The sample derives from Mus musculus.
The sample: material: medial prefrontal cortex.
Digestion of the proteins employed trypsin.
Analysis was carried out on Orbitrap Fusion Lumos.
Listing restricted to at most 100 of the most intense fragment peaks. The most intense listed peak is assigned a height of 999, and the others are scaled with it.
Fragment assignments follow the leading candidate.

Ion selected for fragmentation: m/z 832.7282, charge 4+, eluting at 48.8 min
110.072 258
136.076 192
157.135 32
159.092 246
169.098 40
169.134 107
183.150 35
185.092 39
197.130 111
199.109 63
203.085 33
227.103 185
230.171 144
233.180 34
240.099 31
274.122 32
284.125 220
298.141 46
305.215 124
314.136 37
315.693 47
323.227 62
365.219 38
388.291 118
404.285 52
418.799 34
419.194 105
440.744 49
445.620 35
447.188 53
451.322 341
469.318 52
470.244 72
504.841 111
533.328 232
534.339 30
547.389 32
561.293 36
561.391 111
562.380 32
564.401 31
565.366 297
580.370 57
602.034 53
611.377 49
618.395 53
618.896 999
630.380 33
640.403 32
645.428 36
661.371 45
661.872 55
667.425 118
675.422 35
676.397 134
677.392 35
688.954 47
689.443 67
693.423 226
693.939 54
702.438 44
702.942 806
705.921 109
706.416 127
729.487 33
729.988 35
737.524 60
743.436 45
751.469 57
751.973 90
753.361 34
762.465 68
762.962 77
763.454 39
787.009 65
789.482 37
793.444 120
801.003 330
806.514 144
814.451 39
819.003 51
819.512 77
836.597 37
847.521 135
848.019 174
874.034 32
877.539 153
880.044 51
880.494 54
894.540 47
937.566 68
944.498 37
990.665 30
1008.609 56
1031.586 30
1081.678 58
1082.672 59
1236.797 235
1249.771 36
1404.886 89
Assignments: 618.896 -> b6++ | 702.942 -> b8++ | 451.322 -> y1 | 801.003 -> b10++ | 565.366 -> y2 | 159.092 -> imm(W) | 1236.797 -> b6 | 693.423 -> y3 | 284.125 -> int DPA | 136.076 -> imm(Y) | 227.103 -> int PE | 877.539 -> y5 | 806.514 -> y4 | 676.397 -> y3-NH3 | 305.215 -> cleaved tag | 667.425 -> b7++ | 197.130 -> int PV | 504.841 -> b4++ | 561.391 -> b5++ | 169.134 -> int PV-CO | 751.973 -> b9++ M+1 | 1404.886 -> b8 | 470.244 -> int PVWS | 937.566 -> b12++ | 199.109 -> int PE-CO | 737.524 -> b1 | 751.469 -> b9++ | 1008.609 -> y6 | 693.939 -> b8-H2O++ | 447.188 -> int PEGY | 469.318 -> b3++ | 169.098 -> int PA | 185.092 -> int SP | 365.219 -> int PAPV | 314.136 -> int SPE | 836.597 -> b2 | 789.482 -> y4-NH3 | 418.799 -> b2++ | 203.085 -> int MA | 274.122 -> int WS | 990.665 -> b4-H2O
Candidate: [TMTpro]-K[TMTpro]VTALDPAPVWSPEGYMALQNK[TMTpro]
Conf.: very high
Mods: a TMTpro tag on the N-terminus, a TMTpro tag on K1 and a TMTpro tag on K22 | Error: +9.6 ppm | Share of listed intensity explained: 63% | Backbone bonds with an ion: 17 of 21 | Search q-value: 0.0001 | Protein: Protein PRRC2B (Prrc2b, Q7TPM1)